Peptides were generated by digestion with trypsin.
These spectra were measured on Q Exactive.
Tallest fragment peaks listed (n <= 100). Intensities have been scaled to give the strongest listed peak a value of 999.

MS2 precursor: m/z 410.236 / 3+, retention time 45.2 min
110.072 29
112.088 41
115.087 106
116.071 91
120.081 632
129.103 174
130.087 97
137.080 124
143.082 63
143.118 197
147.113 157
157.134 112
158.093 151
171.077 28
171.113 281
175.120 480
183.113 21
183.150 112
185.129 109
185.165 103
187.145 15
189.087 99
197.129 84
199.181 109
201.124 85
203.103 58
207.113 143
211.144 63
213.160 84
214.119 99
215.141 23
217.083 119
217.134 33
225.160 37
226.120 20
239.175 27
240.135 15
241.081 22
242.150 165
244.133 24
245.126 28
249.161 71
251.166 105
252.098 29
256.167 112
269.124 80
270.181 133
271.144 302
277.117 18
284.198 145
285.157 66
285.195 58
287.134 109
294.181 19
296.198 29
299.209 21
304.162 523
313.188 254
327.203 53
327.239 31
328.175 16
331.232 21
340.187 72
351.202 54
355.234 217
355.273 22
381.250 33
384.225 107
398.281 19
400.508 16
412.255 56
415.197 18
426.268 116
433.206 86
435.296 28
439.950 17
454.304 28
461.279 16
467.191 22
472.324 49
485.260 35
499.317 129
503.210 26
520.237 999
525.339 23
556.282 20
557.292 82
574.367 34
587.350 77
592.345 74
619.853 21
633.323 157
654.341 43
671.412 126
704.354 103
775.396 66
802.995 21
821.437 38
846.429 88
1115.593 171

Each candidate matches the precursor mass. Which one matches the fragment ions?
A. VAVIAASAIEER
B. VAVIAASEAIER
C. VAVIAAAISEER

Answer: C, VAVIAAAISEER.

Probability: 99%
What each peak is:
* 520.24 = y4
* 304.16 = y2
* 175.12 = y1
* 171.11 = b2
* 355.23 = internal-AVIA
* 143.12 = a2
* 633.32 = y5
* 158.09 = y1-NH3
* 284.20 = internal-AVI
* 270.18 = b3
* 256.17 = internal-IAA
* 287.13 = y2-NH3
* 704.35 = y6
* 214.12 = internal-AAA
* 846.43 = y8
* 433.21 = y3
* 775.40 = y7
* 327.20 = internal-IAAA
* 112.09 = imm R-NH3
* 454.30 = b5
* 503.21 = y4-NH3
* 525.34 = b6
* 415.20 = y3-H2O